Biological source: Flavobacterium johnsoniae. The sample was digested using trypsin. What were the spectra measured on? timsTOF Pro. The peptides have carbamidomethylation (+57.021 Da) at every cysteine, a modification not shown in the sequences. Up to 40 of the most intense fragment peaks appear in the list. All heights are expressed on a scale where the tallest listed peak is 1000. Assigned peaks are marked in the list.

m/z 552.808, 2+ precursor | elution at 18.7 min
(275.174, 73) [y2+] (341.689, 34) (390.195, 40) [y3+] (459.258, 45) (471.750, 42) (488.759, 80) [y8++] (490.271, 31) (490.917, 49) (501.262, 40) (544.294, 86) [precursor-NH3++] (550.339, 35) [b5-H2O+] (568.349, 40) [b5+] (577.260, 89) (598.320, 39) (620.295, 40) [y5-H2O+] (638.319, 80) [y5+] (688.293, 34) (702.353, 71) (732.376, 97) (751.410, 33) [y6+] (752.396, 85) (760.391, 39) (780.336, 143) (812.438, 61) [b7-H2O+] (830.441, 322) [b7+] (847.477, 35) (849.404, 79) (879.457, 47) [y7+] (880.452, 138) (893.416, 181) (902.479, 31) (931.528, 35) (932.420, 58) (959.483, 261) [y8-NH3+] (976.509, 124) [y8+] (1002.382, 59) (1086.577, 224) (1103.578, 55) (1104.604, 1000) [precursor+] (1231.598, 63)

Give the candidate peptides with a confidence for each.
1. KPQLTFDQK, probability 0.99

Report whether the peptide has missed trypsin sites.
There are none.

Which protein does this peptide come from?
Heat shock protein HslJ (SAMN05444388_103260, A0A1M5KY07), residues 56 to 64.

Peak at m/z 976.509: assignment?
m/z: 976.509 | Ion: y8+ | Description: the last 8 residues (PQLTFDQK), charge 1+